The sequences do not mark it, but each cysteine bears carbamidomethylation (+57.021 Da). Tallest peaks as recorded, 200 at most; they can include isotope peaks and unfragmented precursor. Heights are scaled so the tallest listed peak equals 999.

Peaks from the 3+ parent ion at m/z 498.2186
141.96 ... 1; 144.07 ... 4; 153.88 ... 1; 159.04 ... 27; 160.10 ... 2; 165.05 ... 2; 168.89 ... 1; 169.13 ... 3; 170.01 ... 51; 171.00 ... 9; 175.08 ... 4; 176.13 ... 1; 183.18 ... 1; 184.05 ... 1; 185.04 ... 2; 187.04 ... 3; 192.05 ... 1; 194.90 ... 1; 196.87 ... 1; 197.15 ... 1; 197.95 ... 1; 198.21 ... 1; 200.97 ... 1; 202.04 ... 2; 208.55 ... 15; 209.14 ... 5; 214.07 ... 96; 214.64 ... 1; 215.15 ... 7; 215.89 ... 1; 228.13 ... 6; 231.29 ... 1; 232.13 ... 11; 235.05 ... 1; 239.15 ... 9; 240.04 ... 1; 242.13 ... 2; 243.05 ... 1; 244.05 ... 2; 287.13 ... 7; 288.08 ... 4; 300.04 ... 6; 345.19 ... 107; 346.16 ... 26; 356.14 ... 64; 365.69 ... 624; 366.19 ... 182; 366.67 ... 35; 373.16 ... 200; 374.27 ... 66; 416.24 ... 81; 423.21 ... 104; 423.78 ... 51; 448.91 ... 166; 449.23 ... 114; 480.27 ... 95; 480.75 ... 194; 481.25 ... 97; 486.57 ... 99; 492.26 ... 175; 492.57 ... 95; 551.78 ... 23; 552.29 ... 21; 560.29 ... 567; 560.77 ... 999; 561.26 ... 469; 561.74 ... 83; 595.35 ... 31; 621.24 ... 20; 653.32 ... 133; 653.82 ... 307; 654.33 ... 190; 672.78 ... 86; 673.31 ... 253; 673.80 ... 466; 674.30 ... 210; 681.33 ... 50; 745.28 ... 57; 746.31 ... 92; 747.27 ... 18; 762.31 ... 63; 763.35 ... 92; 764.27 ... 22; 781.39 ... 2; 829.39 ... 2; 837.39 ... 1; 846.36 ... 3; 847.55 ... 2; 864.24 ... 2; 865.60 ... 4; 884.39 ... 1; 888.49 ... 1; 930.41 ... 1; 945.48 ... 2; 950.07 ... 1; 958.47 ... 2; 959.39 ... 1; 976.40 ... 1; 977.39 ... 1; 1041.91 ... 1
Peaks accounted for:
- 345.19: a2
- 365.69: y7++
- 373.16: b2
- 374.27: b2 13C
- 416.24: y4
- 423.21: y8++
- 480.75: y9++
- 492.26: precursor-H2O+++
- 551.78: y10-H2O++
- 560.77: y10++
- 653.82: y11++
- 673.31: y6
- 745.28: b5-H2O
- 746.31: b5-NH3
- 747.27: b5-NH3 13C
- 763.35: b5
- 764.27: b5 13C
Candidate: WWCN(deam)DGRTPGSR (0.90)
Calculated mass: 1491.6313 Da; Bonds covered: 7 of 11; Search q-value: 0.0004; From protein: Lysozyme C (LYZ, P00698); Species: Gallus gallus; Observed mass: 1491.634 Da

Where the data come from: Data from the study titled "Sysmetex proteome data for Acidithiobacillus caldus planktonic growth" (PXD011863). Source species: Acidithiobacillus caldus. The sample: material: planktonic cells. Proteolysis: trypsin. Source instrument: LTQ Orbitrap Elite. Fragment tolerance: 0.5 m/z.